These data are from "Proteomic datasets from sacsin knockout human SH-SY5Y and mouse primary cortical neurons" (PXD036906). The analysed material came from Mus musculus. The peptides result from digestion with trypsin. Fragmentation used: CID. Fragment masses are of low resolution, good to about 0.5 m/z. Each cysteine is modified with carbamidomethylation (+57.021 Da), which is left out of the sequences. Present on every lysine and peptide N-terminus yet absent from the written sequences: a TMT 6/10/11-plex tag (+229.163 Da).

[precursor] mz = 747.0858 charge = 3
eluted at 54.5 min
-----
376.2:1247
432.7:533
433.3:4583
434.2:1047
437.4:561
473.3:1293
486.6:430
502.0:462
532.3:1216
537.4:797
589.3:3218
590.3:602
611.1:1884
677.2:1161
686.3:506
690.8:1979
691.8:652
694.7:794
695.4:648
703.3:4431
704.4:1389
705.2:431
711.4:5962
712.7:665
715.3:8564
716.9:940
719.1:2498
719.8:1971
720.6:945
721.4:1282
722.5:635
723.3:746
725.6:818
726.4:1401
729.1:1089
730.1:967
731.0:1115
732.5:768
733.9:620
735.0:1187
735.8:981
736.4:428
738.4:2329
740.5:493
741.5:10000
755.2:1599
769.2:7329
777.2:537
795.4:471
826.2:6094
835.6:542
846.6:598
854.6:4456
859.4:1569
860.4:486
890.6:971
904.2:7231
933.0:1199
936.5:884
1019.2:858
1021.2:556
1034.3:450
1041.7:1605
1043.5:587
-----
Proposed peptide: QRPYVVTFCGVNGVGK (prob. 0.99)
Mods: only the fixed ones | Elemental formula: C95[13C]8H165N25[15N]2O26S | Monoisotopic mass: 2238.2349 Da | Error: +0.3 ppm | Explained intensity: 46% | Protein: Signal recognition particle receptor subunit alpha (Srpra, Q9DBG7) | Protein positions: 414-429 | Taxon: Mus musculus | Precursor neutral mass: 2238.236 Da
Peak labels:
- y1, 376.2
- y2, 433.3
- y3, 532.3
- y4, 589.3
- y5, 703.3
- y7, 859.4
- b5^2, 437.4
- b7^2, 537.4
- b8^2, 611.1
- b9^2, 690.8
- b10^2, 719.8
- b11^2, 769.2
- b12^2, 826.2
- b13^2, 854.6
- b14^2, 904.2
- y5-NH3, 686.3
- y2 isotope, 434.2
- y4 isotope, 590.3
- y5 isotope, 704.4
- y7 isotope, 860.4